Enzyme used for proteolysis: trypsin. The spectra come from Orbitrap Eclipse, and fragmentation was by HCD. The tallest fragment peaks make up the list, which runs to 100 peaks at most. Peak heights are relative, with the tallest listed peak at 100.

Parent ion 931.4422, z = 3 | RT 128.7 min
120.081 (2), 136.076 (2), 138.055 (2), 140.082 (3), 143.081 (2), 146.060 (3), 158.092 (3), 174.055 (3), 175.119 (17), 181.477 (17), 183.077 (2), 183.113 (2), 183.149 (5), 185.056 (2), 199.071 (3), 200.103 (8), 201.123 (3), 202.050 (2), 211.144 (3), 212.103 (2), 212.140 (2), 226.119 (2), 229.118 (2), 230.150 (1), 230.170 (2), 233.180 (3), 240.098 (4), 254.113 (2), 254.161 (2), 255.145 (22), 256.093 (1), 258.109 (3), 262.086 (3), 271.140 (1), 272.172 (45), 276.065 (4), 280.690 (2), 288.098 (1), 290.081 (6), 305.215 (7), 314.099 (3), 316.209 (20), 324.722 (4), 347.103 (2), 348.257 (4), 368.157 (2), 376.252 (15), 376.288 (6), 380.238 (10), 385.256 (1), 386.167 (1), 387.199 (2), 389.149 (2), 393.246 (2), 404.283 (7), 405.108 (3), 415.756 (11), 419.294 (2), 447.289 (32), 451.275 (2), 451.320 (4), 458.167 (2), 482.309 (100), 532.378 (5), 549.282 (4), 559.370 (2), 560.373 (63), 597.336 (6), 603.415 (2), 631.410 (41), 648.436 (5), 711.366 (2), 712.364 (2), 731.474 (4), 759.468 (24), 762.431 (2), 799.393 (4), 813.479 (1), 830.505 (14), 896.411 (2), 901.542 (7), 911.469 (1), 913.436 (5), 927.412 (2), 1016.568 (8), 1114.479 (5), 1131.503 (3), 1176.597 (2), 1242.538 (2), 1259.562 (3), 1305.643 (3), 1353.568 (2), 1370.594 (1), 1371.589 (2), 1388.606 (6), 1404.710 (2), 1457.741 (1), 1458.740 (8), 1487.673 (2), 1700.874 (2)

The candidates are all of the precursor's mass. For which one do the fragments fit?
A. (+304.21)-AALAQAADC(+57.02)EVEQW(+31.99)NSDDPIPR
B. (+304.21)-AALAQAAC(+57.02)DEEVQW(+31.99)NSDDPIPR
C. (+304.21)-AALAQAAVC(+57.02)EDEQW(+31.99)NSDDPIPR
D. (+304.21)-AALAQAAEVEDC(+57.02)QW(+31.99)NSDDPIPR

Candidate A: (+304.21)-AALAQAADC(+57.02)EVEQW(+31.99)NSDDPIPR. The matched b and y ions number 23 for A, 20 for B, 19 for C and 17 for D.

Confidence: 90%
Fragment assignments:
  143.081 internal-AA
  158.092 y1-17
  175.119 y1
  183.149 internal-PI-28
  200.103 internal-AQ
  201.123 internal-EV-28
  211.144 internal-PI
  229.118 internal-EV
  240.098 internal-EQ-18
  254.161 y2-18
  255.145 y2-17
  258.109 internal-EQ
  262.086 internal-C(+57.02)E-28
  271.140 internal-AQA
  272.172 y2
  276.065 internal-DC(+57.02)
  290.081 internal-C(+57.02)E
  305.215 tag ion
  347.103 internal-ADC(+57.02)
  348.257 a1
  376.252 b1
  385.256 y3
  386.167 internal-QAAD
  389.149 internal-C(+57.02)EV
  405.108 internal-DC(+57.02)E
  419.294 a2
  447.289 b2
  482.309 y4
  532.378 a3
  560.373 b3
  597.336 y5
  603.415 a4
  631.410 b4
  712.364 y6
  731.474 a5
  759.468 b5
  799.393 y7
  813.479 b6-17
  830.505 b6
  896.411 y8-17
  901.542 b7
  913.436 y8
  1016.568 b8
  1114.479 y9-17
  1131.503 y9
  1176.597 b9
  1242.538 y10-17
  1259.562 y10
  1305.643 b10
  1370.594 y11-18
  1371.589 y11-17
  1388.606 y11
  1404.710 b11
  1487.673 y12